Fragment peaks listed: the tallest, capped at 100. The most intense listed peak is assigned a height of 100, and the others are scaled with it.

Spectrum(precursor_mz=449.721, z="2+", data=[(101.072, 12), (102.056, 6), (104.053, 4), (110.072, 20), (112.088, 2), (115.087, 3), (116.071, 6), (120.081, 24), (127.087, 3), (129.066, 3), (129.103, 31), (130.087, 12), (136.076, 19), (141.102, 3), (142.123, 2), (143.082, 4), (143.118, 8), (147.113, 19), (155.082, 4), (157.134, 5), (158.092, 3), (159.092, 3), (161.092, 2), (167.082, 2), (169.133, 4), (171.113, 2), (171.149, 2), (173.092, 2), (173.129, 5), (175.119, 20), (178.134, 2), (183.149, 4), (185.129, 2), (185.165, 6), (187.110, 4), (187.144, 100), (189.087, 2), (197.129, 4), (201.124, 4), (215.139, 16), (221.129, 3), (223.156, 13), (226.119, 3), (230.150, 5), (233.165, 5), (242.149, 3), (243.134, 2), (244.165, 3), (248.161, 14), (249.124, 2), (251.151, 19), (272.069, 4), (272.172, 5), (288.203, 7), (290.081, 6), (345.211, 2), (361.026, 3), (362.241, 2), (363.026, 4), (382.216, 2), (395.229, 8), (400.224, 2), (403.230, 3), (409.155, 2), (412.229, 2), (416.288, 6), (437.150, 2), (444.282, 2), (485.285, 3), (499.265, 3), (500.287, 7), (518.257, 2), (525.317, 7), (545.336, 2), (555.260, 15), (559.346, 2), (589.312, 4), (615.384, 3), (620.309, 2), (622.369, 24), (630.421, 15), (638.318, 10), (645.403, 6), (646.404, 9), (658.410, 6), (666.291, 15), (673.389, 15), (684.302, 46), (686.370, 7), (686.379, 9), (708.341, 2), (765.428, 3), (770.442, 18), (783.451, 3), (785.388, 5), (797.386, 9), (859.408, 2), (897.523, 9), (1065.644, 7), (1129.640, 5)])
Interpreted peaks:
m/z 147.113: y1 +K
m/z 248.161: y2 +T
m/z 395.229: y3 +F
m/z 555.260: y4 +C[Carbamidomethyl]
m/z 684.302: y5 +E
m/z 797.386: y6 +L
m/z 215.139: b2 +TL
m/z 129.103: y1-H2O
m/z 130.087: y1-NH3
m/z 230.150: y2-H2O
m/z 666.291: y5-H2O
m/z 197.129: b2-H2O
m/z 187.144: a2
m/z 409.155: internal C[Carbamidomethyl]FT
m/z 437.150: internal EC[Carbamidomethyl]F
m/z 102.056: imm. E
m/z 120.081: imm. F
Proposed peptide: TLEC[Carbamidomethyl]FTK
Match probability: 99%
Alternatives: none found
Mods: carbamidomethylation on C4
Elemental formula: C39H63N9O13S
Monoisotopic mass: 897.4266 Da
Backbone bonds with an ion: 6 of 6
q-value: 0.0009
Order taken from the database: none

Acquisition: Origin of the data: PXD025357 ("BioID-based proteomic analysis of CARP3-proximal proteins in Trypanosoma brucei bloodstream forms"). Sample species: Trypanosoma brucei. The sample: material: cells; time: bloodstream form. Proteins were proteolysed with trypsin. Spectrometer: Q Exactive. Peaks come from MaxQuant's processed lists, in which most multiply charged fragments are given as 1+.